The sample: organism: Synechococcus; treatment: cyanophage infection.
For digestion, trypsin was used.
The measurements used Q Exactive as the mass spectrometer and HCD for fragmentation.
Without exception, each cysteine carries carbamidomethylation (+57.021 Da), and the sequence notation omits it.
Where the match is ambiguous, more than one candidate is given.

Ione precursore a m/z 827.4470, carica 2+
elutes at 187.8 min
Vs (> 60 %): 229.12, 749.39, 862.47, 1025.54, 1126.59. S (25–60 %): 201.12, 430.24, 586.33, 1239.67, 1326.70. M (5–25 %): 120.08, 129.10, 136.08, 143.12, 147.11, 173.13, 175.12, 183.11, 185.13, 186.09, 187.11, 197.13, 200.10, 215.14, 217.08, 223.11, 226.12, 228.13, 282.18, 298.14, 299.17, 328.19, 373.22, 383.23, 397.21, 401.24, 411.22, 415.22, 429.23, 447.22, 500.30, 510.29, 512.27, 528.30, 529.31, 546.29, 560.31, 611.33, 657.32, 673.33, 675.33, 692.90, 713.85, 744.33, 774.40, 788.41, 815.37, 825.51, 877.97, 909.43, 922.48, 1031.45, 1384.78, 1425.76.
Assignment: VEVSLTYIYGVGPTR [near certain]
Modifications: none
Elemental formula: C76H120N18O23
Precursor mass error: +1.3 ppm
Matched intensity: 74%
Backbone bonds with an ion: 12 of 14
Residues whose order the peaks leave open: V1-E2, P13-T14
Fragment matches: 1126.59 [y10]; 229.12 [b2]; 749.39 [y7]; 1025.54 [y9]; 862.47 [y8]; 1326.70 [y12]; 430.24 [y4]; 586.33 [y6]; 201.12 [a2]; 1239.67 [y11]; 1425.76 [y13]; 136.08 [immonium Y]; 175.12 [y1]; 328.19 [b3]; 373.22 [y3]; 529.31 [y5]; 397.21 [b4-H2O]; 187.11 [internal VS]; 415.22 [b4]; 429.23 [internal EVSL]; 215.14 [internal LT]; 510.29 [b5-H2O]; 774.40 [b7-H2O]; 611.33 [b6-H2O]; 401.24 [internal VSLT]; 500.30 [a5]; 197.13 [internal LT-H2O]; 528.30 [b5]